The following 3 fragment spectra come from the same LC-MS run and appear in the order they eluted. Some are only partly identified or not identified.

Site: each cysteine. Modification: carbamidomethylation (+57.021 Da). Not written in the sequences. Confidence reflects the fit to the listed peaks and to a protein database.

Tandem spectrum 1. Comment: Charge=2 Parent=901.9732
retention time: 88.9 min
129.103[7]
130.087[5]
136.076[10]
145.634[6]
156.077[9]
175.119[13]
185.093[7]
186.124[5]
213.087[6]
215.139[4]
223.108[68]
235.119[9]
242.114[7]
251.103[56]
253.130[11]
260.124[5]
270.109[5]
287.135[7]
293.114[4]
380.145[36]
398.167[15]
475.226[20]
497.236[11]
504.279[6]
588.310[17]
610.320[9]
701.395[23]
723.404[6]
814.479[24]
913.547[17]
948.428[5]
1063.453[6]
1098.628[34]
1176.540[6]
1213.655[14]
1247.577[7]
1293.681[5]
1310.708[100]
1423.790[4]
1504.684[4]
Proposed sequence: SYELPDGQVILIGNER (0.75)
Explained peaks: 136.076 is immonium Y; 175.119 is y1; 185.093 is int PD-CO; 213.087 is int PD; 223.108 is a2; 251.103 is b2; 270.109 is int PDG; 287.135 is y2-NH3; 293.114 is int YE; 380.145 is b3; 398.167 is int PDGQ; 475.226 is y4; 497.236 is int PDGQV; 588.310 is y5; 610.320 is int PDGQVI; 701.395 is y6; 814.479 is y7; 913.547 is y8; 1098.628 is y10; 1213.655 is y11; 1293.681 is y12-NH3; 1310.708 is y12; 1423.790 is y13

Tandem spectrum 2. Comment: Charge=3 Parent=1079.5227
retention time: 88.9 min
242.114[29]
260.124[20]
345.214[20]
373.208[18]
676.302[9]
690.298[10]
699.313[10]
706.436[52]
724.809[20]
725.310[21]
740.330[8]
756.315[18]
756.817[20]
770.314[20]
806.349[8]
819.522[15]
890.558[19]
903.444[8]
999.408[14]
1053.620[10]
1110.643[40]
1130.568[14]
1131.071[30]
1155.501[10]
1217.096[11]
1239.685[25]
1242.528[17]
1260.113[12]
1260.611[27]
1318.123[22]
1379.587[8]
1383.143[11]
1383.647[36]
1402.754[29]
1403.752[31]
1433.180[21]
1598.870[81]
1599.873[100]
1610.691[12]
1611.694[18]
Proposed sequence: TTGLVCDSGDGVSHMVPVYEGYALPHAILR with a sodium ion in place of a proton (+21.982 Da); the site is not settled (0.40)
Explained peaks: 242.114 is b3-H2O; 260.124 is b3; 345.214 is a4; 373.208 is b4; 706.436 is y6; 770.314 is b15²⁺; 819.522 is y7; 890.558 is y8; 1053.620 is y9; 1110.643 is y10; 1239.685 is y11; 1402.754 is y12; 1403.752 is y12 iso1; 1598.870 is y14; 1599.873 is y14 iso1

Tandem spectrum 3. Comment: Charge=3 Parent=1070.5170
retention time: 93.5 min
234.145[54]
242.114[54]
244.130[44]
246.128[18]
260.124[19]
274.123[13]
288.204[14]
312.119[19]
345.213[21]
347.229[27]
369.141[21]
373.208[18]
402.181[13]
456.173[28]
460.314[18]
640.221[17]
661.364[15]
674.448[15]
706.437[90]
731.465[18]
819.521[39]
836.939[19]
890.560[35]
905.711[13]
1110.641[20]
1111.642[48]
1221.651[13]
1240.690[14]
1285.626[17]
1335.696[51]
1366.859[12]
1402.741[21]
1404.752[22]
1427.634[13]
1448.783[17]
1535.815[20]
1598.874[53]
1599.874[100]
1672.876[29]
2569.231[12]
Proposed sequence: AENCDCLQGFQLTHSLGGGTGSGMGTLLISK (0.90)
Error: +10.6 ppm
Explained peaks: 234.145 is y2; 347.229 is y3; 402.181 is int CLQ; 460.314 is y4; 674.448 is y6; 731.465 is y7; 836.939 is y18²⁺; 1221.651 is y13; 1335.696 is y15; 1448.783 is y16; 1535.815 is y17; 1672.876 is y18

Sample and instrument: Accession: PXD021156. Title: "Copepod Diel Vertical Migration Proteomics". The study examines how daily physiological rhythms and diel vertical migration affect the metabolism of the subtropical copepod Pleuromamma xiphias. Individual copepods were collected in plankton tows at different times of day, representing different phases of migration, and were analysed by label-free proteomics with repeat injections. Recorded for this sample: organism: Pleuromamma xiphias; material: whole body (single copepod); setting: open ocean, subtropical Atlantic, plankton tow. enzyme=trypsin. Precursors were fragmented using HCD; instrument: Q Exactive.